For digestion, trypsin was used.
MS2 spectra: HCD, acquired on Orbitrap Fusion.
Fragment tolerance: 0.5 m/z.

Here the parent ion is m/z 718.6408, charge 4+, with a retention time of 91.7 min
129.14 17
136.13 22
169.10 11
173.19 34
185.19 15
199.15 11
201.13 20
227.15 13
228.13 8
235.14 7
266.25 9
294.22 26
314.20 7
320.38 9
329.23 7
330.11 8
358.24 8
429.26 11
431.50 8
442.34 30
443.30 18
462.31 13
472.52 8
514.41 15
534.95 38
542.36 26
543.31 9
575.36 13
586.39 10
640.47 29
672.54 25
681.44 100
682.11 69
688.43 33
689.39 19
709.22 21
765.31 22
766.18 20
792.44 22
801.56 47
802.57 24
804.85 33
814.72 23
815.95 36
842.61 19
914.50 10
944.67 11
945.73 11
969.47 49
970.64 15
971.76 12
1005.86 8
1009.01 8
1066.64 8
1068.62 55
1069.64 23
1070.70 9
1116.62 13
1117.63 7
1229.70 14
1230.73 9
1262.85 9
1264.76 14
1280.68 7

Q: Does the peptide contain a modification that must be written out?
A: No modification to report.

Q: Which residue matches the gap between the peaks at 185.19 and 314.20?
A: The distance between the peaks is 129.01, which fits the residue mass of glutamate (E), 129.04.

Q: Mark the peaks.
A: {"y3^2 +PTK": 173.19, "y4 +P": 442.34, "y6 +PT": 640.47, "y8 +TT": 842.61, "y10 +PE": 1068.62, "y10^2": 534.95, "y12 +PV": 1264.76, "y13^2 +P": 681.44, "b2 +LA": 185.19, "b3 +E": 314.20, "b5 +EV": 542.36, "b12": 1229.70, "b16^2": 804.85, "y1-18": 129.14, "b11 or b22^2": 1116.62, "y10+i": 1069.64, "b12+i": 1230.73}

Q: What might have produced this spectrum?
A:
* LAEEVPPPPEGLIPAPPVPETTPTPPTK | 99%

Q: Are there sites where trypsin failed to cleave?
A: None were missed.

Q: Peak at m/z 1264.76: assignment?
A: The m/z 1264.76 peak is y12, meaning the last 12 residues (PVPETTPTPPTK), charge 1+.

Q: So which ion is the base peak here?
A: The signal at m/z 681.44 corresponds to y13^2, namely the last 13 residues (PPVPETTPTPPTK), charge 2+.

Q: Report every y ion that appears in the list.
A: y3, y4, y6, y8, y10, y12 and y13.